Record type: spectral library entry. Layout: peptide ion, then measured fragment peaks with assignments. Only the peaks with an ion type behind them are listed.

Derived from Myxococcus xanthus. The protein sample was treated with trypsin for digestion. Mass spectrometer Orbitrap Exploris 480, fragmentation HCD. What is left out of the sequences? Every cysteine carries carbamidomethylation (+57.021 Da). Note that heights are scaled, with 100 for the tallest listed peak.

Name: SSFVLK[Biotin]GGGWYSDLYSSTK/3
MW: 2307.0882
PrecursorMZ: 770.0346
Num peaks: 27
304.129 37 b3-H2O
322.140 29 b3
335.192 13 y3
358.153 10 int(GGGW)
393.213 7 a4
412.199 5 int(K[Biotin]G)
421.210 22 b4
422.223 34 y4
468.265 14 int(LK[Biotin])
534.286 6 b5
567.333 7 int(VLK[Biotin])
585.287 29 y5
698.374 21 y6
813.400 30 y7
870.454 9 b6-H2O
887.909 11 y14^2+
900.431 100 y8
944.456 8 y15^2+
1041.524 6 b9-H2O
1059.531 14 b9
1063.493 76 y9
1245.602 8 b10
1249.574 7 y10
1306.599 7 y11
1363.623 7 y12
1364.637 7 y12 isotope
1420.641 24 y13
P(correct): 90%

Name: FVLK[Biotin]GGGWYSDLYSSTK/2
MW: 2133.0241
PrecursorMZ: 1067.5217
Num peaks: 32
335.192 9 y3
360.228 3 b3
412.199 3 int(K[Biotin]G)
422.224 20 y4
468.265 12 int(LK[Biotin])
525.282 3 int(LK[Biotin]G)
567.336 3 int(VLK[Biotin])
585.287 14 y5
698.372 8 y6
714.401 20 b4
771.417 5 b5
813.398 5 y7
828.438 4 b6
878.913 3 y14-H2O^2+
885.464 3 b7
887.910 39 y14^2+
900.430 19 y8
935.945 2 y15-NH3^2+
944.453 31 y15^2+
1045.484 3 y9-H2O
1058.501 5 parent-H2O^2+
1063.498 20 y9
1071.538 5 b8
1249.578 7 y10
1306.603 11 y11
1363.620 20 y12
1402.617 5 y13-H2O
1420.640 100 y13
1436.668 3 b11
1712.810 2 b13
1774.806 12 y14
1887.905 5 y15
P(correct): 90%

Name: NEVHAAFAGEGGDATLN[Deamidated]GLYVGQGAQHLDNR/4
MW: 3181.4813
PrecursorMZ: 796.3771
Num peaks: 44
286.139 7 int(LN[Deamidated]G)
289.162 29 y2
301.113 6 int(GEGG)
404.189 10 y3
449.204 11 int(N[Deamidated]GLY)
480.219 7 b4
513.735 9 b10^2+
517.270 7 y4
548.268 21 y10^2+
551.259 10 b5
585.960 7 y16^3+
597.805 16 y11^2+
622.293 19 b6
628.273 21 b13^2+
654.330 14 y5
663.787 6 b14^2+
679.333 22 y12^2+
705.304 16 b15-H2O^2+
714.314 11 b15^2+
735.871 8 y13^2+
764.386 29 y14^2+
769.363 25 b7
782.393 8 y6
813.391 11 y15-NH3^2+
821.899 100 y15^2+
823.385 7 b8-NH3
840.400 27 b8
869.427 6 y16-H2O^2+
878.442 52 y16^2+
897.424 17 b9
910.446 17 y8
928.966 33 y17^2+
964.484 13 y18^2+
1026.461 23 b10
1070.506 7 y21-NH3^2+
1079.013 7 y21^2+
1083.487 7 b11
1095.531 34 y10
1140.513 6 b12
1194.591 13 y11
1255.537 12 b13
1326.565 9 b14
1357.656 8 y12
1409.604 7 b15-H2O
P(correct): 99%

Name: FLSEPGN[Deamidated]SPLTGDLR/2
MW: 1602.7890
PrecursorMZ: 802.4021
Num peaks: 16
261.160 36 b2
288.203 32 y2
330.181 17 b3-H2O
348.193 17 b3
357.138 5 int(PGN[Deamidated]S)
459.225 13 b4-H2O
477.236 7 b4
561.300 5 y5
564.290 52 y11^2+
771.435 29 y7
793.393 9 parent-H2O^2+
858.464 39 y8
973.495 17 y9
1030.517 15 y10
1127.571 100 y11
1343.643 22 y13
P(correct): 99%